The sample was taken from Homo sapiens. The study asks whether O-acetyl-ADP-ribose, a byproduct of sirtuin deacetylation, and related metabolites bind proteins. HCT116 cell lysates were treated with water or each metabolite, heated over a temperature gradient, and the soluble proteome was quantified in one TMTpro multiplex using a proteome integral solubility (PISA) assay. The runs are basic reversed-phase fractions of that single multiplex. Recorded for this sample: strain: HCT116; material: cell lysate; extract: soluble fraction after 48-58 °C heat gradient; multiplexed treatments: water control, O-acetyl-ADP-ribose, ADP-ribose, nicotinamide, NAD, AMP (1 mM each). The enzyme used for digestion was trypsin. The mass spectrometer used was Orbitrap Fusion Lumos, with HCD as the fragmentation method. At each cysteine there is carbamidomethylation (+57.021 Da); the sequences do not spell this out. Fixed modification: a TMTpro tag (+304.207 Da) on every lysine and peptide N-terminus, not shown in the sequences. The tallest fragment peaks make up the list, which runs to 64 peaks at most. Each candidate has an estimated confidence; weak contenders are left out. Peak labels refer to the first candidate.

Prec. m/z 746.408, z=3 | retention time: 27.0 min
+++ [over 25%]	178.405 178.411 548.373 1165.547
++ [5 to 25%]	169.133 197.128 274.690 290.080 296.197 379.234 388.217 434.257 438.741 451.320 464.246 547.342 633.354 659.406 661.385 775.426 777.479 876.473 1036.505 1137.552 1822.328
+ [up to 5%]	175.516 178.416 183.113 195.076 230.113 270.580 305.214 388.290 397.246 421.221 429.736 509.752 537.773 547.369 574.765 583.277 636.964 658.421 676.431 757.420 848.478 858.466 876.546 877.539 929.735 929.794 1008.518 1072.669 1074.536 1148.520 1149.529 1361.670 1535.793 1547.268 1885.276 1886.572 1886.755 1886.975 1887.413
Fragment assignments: y_1 at 451.320, y_2 at 548.373, y_2 2+ at 274.690, y_3 at 676.431, y_4 at 777.479, y_5 at 876.546, y_7 at 1072.669, b_1 at 434.257, b_2 at 547.342, b_3 at 661.385, b_4 at 775.426, b_5 at 876.473, b_6 at 1036.505, b_7 at 1165.547, b_9 at 1361.670, y_3-H2O at 658.421, y_3-NH3 at 659.406, b_4-H2O at 757.420, b_5-H2O at 858.466, b_7-NH3 at 1148.520, a_5 at 848.478, a_7 at 1137.552, internal PV-CO at 169.133, internal PV at 197.128, internal TQ at 230.113, internal CE at 290.080, internal PVV at 296.197, internal PVVT at 397.246, intact tag at 305.214
Candidate: ELNNTCEPVVTQPK
Conf.: near certain, 99%
PTMs: only the fixed ones; Chemical formula: C84[13C]14H163N21[15N]4O31S; Protein match: Heat shock protein 105 kDa (HSPH1, Q92598); Residues: 791-804; Taxon: Homo sapiens; Observed mass: 2236.202 Da